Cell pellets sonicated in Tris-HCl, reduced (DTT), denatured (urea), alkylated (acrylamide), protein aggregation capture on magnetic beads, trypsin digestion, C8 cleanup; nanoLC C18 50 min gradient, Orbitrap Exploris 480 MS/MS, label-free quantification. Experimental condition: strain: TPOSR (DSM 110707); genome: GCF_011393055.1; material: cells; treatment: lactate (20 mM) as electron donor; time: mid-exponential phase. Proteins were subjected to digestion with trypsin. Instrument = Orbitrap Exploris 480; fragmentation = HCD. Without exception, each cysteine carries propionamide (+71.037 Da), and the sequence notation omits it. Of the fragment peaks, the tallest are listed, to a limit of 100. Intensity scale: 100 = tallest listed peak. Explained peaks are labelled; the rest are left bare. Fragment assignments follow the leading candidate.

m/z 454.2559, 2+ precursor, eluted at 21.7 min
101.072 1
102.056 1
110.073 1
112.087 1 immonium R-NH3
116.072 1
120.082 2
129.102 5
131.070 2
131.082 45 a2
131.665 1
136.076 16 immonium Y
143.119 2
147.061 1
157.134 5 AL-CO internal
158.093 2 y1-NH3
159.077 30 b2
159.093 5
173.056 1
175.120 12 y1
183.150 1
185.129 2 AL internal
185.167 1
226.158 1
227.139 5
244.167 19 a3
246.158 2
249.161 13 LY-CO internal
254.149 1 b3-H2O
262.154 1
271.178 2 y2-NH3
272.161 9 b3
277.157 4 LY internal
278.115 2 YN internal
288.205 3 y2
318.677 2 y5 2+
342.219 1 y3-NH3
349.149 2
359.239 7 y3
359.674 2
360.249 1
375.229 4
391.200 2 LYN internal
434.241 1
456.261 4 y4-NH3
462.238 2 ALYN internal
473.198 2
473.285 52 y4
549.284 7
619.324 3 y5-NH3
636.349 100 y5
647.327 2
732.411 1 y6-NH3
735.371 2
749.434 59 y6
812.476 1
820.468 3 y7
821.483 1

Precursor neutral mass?
Subtract 1.00728 from the m/z and multiply the result by 2: 906.497 Da.

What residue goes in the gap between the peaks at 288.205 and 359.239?
Difference 71.034, in line with alanine (A) (residue mass 71.037).

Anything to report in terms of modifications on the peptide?
No.

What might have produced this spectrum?
SALYNAIR
Estimated confidence: confident